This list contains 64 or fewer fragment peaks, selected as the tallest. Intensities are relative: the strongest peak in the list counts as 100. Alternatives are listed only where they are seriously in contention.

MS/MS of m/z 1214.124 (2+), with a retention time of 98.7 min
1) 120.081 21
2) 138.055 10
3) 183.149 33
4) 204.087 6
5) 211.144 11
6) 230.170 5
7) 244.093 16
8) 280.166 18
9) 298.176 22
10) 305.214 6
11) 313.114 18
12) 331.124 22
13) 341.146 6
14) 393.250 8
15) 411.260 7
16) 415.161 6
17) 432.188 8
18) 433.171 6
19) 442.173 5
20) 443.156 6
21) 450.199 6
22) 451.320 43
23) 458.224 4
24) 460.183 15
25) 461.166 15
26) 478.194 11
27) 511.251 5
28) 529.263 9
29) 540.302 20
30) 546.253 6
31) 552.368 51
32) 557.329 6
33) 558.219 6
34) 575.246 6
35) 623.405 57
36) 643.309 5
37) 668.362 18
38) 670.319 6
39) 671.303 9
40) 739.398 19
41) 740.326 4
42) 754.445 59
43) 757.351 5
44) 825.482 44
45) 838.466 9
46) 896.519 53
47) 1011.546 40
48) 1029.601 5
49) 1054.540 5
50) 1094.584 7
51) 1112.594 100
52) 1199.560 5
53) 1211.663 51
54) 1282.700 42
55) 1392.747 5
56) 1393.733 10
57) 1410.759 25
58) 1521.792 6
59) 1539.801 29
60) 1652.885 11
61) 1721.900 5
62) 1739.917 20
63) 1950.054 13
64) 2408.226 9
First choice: QDSFPISLEQAVTDAAMATK(tmtpro)
Estimated confidence: 0.99
Share of listed intensity explained: 87% | Cleavages seen: 18 of 19 | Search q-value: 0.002 | Taxon: Rattus norvegicus | Residues the ladder does not order: Q1-D2
What each peak is: 451.32 = y1 | 552.37 = y2 | 623.41 = y3 | 754.45 = y4 | 825.48 = y5 | 896.52 = y6 | 1011.55 = y7 | 1112.59 = y8 | 1211.66 = y9 | 1282.70 = y10 | 1410.76 = y11 | 1539.80 = y12 | 1652.89 = y13 | 1739.92 = y14 | 1950.05 = y16 | 244.09 = b2 | 331.12 = b3 | 478.19 = b4 | 575.25 = b5 | 1094.58 = y8-H2O | 1392.75 = y11-H2O | 1393.73 = y11-NH3 | 1521.79 = y12-H2O | 1721.90 = y14-H2O | 313.11 = b3-H2O | 460.18 = b4-H2O | 461.17 = b4-NH3 | 558.22 = b5-NH3 | 670.32 = b6-H2O | 671.30 = b6-NH3 | 757.35 = b7-H2O | 1199.56 = b11-NH3 | 450.20 = a4 | 183.15 = int. PI-CO | 211.14 = int. PI | 280.17 = int. PIS-H2O | 298.18 = int. PIS | 411.26 = int. PISL | 458.22 = int. SLEQ | 540.30 = int. PISLE | 668.36 = int. PISLEQ | 120.08 = immonium F | 305.21 = whole tag

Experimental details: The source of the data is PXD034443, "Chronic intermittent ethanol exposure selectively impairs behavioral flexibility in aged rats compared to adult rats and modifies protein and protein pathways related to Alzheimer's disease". Sample from Rattus norvegicus. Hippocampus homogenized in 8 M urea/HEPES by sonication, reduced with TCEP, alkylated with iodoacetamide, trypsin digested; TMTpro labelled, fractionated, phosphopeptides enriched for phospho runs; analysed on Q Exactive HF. Sample conditions: material: hippocampus; time: aged (70 weeks old at start); tmt mix: ethanol gavage and water gavage rats; fraction: 20. Digestion was done with trypsin. Acquired on Q Exactive HF.